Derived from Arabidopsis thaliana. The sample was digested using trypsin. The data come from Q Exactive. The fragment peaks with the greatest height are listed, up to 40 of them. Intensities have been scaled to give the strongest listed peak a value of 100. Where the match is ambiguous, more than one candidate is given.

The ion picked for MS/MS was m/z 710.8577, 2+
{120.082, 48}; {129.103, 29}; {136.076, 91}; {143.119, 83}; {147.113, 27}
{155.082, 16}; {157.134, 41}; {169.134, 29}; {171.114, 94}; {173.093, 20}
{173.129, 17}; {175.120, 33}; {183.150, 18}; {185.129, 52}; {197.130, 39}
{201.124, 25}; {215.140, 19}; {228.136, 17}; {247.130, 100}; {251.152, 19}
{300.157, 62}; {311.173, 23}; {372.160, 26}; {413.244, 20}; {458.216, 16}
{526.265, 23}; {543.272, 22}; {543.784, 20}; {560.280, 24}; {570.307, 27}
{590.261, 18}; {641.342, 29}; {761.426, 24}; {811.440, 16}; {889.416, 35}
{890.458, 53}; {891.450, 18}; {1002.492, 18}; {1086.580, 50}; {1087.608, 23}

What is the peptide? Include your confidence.
AVEIM(+15.99)SQNLTALD
Estimated probability: 99%
Competing matches: none

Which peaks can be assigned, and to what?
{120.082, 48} [none]; {129.103, 29} [none]; {136.076, 91} [none]; {143.119, 83} [a2]; {147.113, 27} [none]
{155.082, 16} [none]; {157.134, 41} [none]; {169.134, 29} [none]; {171.114, 94} [b2]; {173.093, 20} [none]
{173.129, 17} [none]; {175.120, 33} [none]; {183.150, 18} [none]; {185.129, 52} [none]; {197.130, 39} [none]
{201.124, 25} [none]; {215.140, 19} [none]; {228.136, 17} [none]; {247.130, 100} [y2]; {251.152, 19} [none]
{300.157, 62} [b3]; {311.173, 23} [none]; {372.160, 26} [none]; {413.244, 20} [b4]; {458.216, 16} [none]
{526.265, 23} [none]; {543.272, 22} [none]; {543.784, 20} [none]; {560.280, 24} [b5]; {570.307, 27} [none]
{590.261, 18} [none]; {641.342, 29} [none]; {761.426, 24} [none]; {811.440, 16} [none]; {889.416, 35} [b8]
{890.458, 53} [none]; {891.450, 18} [none]; {1002.492, 18} [b9]; {1086.580, 50} [none]; {1087.608, 23} [none]

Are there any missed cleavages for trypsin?
None were missed.

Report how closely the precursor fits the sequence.
Theoretical m/z 710.8530; mass error +6.5 ppm.

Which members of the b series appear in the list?
b2, b3, b4, b5, b8 and b9.